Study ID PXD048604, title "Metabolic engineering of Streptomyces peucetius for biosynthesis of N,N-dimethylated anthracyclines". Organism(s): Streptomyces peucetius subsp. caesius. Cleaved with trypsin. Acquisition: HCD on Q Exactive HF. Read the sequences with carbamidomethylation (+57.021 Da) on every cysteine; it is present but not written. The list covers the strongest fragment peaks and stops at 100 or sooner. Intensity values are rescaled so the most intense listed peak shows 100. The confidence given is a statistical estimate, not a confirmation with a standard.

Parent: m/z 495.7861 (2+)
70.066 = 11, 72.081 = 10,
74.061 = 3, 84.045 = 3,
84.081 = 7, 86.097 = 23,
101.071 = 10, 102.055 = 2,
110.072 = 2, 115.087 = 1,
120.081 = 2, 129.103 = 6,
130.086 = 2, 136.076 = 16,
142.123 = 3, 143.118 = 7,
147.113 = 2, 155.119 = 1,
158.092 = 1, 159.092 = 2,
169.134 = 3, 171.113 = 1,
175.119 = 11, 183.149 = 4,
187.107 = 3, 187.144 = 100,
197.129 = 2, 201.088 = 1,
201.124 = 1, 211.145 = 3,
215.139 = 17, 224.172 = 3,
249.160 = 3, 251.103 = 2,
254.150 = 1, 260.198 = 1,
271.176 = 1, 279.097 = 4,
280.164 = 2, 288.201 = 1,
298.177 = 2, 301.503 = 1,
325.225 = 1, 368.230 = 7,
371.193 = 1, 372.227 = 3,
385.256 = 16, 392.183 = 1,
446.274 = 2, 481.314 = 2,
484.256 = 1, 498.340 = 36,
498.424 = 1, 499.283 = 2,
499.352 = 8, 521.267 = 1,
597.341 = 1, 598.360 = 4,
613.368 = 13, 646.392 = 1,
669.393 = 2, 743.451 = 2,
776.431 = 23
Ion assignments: 70.07 = immonium P; 74.06 = a1; 86.10 = immonium L/I; 136.08 = immonium Y; 158.09 = y1-NH3; 175.12 = y1; 183.15 = internal IP-CO; 187.14 = a2; 197.13 = b2-H2O; 211.15 = internal IP; 215.14 = b2; 251.10 = internal YD-CO; 271.18 = y2-NH3; 279.10 = internal YD; 288.20 = y2; 368.23 = y3-NH3; 385.26 = y3; 392.18 = internal LYD; 481.31 = y4-NH3; 498.34 = y4; 613.37 = y5; 776.43 = y6
First choice: TLYDIPLR (prob. 99%)
Modified residues: none | Molecular formula: C46H75N11O13 | Matched intensity: 73% | Bonds covered: 6 of 7 | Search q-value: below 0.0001 | Residues the ladder does not order: T1-L2
Probably mixed in: KVAAEVAAPTVWLK, 3+, precursor 494.96. Ions: 147.11 = y1; 260.20 = y2; 446.27 = y3; 598.36 = b6; 646.39 = y5; 669.39 = b7; 743.45 = y6